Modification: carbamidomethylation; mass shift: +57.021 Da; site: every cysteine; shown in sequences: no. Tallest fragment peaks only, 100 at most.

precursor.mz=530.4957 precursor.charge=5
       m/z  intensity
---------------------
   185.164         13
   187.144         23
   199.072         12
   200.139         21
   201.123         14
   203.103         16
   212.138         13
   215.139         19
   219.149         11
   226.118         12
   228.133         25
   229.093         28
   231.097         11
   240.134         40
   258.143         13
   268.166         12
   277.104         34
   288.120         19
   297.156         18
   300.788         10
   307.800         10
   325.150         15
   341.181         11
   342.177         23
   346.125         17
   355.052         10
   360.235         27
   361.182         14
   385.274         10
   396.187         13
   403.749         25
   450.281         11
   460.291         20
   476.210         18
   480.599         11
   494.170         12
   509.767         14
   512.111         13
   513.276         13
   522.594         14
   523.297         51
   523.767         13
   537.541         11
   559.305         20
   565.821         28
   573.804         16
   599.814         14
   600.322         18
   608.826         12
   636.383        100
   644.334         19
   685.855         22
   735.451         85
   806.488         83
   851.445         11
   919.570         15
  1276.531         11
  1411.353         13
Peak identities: y3 360.235, y4 523.297, y5 636.383, y6 735.451, y7 806.488, y7++ 403.749, y8 919.570, y8++ 460.291, b2 258.143, b10++ 523.767, b12++ 608.826, b13++ 644.334, y10-NH3++ 565.821, b2-H2O 240.134, b3-H2O 341.181, b12-H2O++ 599.814, b14-H2O++ 685.855, int(TL-CO) 187.144, int(LN-CO) 200.139, int(TL) 215.139, int(LN) 228.133, int(NN) 229.093, int(LGP) 268.166, int(LNN) 342.177
Peptide call: EKTLGPDHPAVAATLNNLAVLYGKR - fairly high
Formula: C118H194N34O35; Calculated mass: 2647.4446 Da; Precursor mass error: -0.9 ppm; Share of listed intensity explained: 60%; Order not fixed by the main ion series: E1-K2, T3-A10, V11-A12, T14-N17, G23-R25

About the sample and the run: The study covers Homo sapiens and Doryteuthis pealeii. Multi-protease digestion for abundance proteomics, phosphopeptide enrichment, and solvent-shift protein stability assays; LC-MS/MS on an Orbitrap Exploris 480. The peptides come from proteins digested with trypsin. Instrument: Orbitrap Exploris 480 (fragmentation by HCD).